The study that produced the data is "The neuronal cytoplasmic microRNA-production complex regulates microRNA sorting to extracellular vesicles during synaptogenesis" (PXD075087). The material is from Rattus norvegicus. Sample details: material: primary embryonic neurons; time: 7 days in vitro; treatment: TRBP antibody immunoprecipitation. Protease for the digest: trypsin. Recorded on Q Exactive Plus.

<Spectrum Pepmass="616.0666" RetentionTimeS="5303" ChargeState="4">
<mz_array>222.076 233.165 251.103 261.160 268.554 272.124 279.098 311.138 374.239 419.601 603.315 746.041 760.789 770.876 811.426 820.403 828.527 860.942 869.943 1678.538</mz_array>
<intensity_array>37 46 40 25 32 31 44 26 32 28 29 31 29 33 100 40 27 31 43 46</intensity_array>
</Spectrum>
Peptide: LADYFIVVGYDHEKPGPGEGLGK
Estimated probability: 90%
Could also be: none
Mods: none | Chemical formula: C114H169N27O34 | Error: +1.9 ppm | Intensity explained: 65% | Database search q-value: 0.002 | Protein's organism: Rattus norvegicus | Measured neutral mass: 2460.237 Da | Order not shown by the fragments: L1-I6, G9-D11, H12-K14, P15-E19, G20-K23
Annotated peaks:
374.239  y4
811.426  y9
603.315  y12 2+
770.876  y15 2+
820.403  y16 2+
869.943  y17 2+
860.942  y17-H2O 2+
233.165  int. FI-CO
251.103  int. DY-CO
261.160  int. FI
279.098  int. DY
311.138  int. YF